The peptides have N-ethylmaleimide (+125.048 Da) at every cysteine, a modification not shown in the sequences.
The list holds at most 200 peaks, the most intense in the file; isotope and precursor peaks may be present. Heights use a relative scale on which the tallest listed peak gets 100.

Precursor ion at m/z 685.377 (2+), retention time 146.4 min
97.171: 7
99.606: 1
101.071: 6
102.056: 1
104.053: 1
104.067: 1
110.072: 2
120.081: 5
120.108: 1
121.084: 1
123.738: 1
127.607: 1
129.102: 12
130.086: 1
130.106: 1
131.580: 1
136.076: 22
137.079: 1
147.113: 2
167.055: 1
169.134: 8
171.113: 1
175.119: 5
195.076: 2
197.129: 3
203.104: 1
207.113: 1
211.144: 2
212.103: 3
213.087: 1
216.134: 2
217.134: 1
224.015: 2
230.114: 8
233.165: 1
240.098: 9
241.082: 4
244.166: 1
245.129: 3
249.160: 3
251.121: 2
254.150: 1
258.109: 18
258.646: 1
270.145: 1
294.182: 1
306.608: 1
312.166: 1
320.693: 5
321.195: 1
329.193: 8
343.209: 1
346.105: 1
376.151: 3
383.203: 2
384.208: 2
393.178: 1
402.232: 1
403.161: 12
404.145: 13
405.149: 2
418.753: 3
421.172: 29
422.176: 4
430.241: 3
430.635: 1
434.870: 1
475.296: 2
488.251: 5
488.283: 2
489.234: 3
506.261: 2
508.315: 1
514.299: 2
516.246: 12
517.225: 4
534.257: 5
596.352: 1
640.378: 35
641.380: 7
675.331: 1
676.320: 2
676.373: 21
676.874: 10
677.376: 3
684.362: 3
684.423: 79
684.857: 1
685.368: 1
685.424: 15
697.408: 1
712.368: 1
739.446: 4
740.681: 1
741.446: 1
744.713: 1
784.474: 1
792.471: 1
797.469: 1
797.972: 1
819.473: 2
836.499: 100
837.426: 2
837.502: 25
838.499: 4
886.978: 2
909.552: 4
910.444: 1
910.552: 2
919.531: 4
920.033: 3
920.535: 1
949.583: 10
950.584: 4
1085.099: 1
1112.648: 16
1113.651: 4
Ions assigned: 175.12 = y1, 329.19 = y3, 430.24 = y4, 640.38 = y6, 320.69 = y6^2+, 739.45 = y7, 836.50 = y8, 418.75 = y8^2+, 949.58 = y9, 475.30 = y9^2+, 1112.65 = y10, 258.11 = b2, 421.17 = b3, 534.26 = b4, 312.17 = y3-NH3, 819.47 = y8-NH3, 240.10 = b2-H2O, 241.08 = b2-NH3, 403.16 = b3-H2O, 404.15 = b3-NH3, 516.25 = b4-H2O, 517.23 = b4-NH3, 712.37 = b6-H2O, 101.07 = a1, 230.11 = a2, 393.18 = a3, 506.26 = a4, 676.37 = precursor-H2O^2+, 169.13 = int(PV-CO), 197.13 = int(PV), 211.14 = int(LP), 294.18 = int(PVP), 508.32 = int(PVPLT), 102.06 = imm E, 136.08 = imm Y, 137.08 = imm Y isotope, 321.20 = y6^2+ isotope, 405.15 = b3-NH3 isotope, 422.18 = b3 isotope, 641.38 = y6 isotope, 676.87 = precursor-H2O^2+ isotope, 677.38 = precursor-H2O^2+ 2nd isotope, 837.50 = y8 isotope, 838.50 = y8 2nd isotope, 950.58 = y9 isotope, 1113.65 = y10 isotope
Best match: QEYLPVPLTPGR, probability 99%
Formula: C63H100N16O18
Matched intensity: 67%
Backbone bonds with an ion: 8 of 11
Order not shown by the fragments: Q1-E2, P7-L8, P10-G11

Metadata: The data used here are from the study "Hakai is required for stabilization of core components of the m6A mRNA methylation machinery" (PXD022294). Organism(s): Drosophila melanogaster. Sample details: strain: S2R+; material: cells; genotype: control knockdown (lacZ dsRNA). Proteolysis: trypsin. Instrument and fragmentation method: Q Exactive Plus, HCD.